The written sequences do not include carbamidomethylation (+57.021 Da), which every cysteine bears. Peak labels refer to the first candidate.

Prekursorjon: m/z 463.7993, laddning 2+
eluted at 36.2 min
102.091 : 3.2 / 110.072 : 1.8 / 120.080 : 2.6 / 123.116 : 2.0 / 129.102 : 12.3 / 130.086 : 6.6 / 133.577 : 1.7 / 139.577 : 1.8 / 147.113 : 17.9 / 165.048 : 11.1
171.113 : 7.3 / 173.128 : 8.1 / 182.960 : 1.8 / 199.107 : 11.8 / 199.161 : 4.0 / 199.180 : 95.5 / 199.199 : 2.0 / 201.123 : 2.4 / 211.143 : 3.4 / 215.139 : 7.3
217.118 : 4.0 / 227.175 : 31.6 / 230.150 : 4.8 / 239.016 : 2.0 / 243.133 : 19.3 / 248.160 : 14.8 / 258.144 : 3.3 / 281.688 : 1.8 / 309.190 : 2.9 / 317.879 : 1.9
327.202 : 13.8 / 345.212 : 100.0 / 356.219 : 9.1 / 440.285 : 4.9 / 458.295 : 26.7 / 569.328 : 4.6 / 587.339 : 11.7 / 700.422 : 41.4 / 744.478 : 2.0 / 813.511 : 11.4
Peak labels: 147.11 y(1) +K; 248.16 y(2) +T; 345.21 y(3) +P; 458.30 y(4) +L; 587.34 y(5) +E; 700.42 y(6) +L; 813.51 y(7) +L; 227.18 b(2) +IL; 129.10 y(1)-18; 130.09 y(1)-17; 230.15 y(2)-18; 327.20 y(3)-18; 440.29 y(4)-18; 569.33 y(5)-18; 199.18 a(2); 171.11 internal-PT-28; 199.11 internal-PT; 211.14 internal-LP; 215.14 internal-LE-28; 243.13 internal-LE; 356.22 internal-LLE
Ranked matches:
* ILLELPTK	secure
Theoretical neutral mass: 925.5848 Da; Error: -0.8 ppm; Bonds covered: 7 of 7; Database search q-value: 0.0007; Measured neutral mass: 925.584 Da; Order not shown by the fragments: none

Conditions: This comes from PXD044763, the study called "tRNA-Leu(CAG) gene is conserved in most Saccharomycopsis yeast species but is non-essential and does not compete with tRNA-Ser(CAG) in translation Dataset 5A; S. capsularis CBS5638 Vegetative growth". The specimen is from Saccharomycopsis capsularis. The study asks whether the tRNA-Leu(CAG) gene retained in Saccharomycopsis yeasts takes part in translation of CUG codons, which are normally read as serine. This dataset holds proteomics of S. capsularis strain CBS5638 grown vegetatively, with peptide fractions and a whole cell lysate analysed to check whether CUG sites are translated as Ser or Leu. Conditions of this sample: strain: CBS5638; material: cells; time: 3 days (vegetative growth); medium: YPD agar. The peptides come from proteins digested with trypsin. Spectra from Q Exactive, fragmentation method HCD.